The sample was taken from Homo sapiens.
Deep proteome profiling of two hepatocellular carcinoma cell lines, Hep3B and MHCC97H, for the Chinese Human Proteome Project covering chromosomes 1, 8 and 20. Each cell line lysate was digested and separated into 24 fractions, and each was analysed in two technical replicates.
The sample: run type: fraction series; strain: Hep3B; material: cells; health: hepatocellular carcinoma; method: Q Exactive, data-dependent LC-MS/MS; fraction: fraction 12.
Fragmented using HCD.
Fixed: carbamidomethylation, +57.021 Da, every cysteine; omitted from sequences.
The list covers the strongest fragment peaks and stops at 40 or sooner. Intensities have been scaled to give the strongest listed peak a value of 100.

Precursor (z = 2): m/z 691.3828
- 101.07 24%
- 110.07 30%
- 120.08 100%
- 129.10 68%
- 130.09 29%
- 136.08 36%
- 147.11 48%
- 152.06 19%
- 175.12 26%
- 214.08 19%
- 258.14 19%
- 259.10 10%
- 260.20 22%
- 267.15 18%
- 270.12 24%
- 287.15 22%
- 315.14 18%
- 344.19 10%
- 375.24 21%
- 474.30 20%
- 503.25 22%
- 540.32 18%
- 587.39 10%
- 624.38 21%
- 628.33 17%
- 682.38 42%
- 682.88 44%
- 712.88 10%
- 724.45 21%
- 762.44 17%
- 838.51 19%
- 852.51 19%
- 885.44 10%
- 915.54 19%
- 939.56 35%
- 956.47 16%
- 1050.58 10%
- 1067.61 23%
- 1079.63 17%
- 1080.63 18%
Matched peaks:
129.10	y1-H2O
147.11	y1
682.88	precursor-H2O++ isotope
682.38	precursor-H2O++
939.56	y9
110.07	imm. H
130.09	y1-NH3
101.07	a1
1067.61	y10
287.15	a2
260.20	y2
503.25	b9-H2O++
624.38	y6
838.51	y8
315.14	b2
1050.58	y10-NH3
Likeliest peptide: QWQTTLGHAVLK
Assignment confidence: near certain
Mods: none
Precursor mass error: -0.2 ppm
Bonds covered: 6 of 11
Source protein: Cullin-4A (CUL4A, Q13619)
Species: Homo sapiens
Neutral mass: 1380.751 Da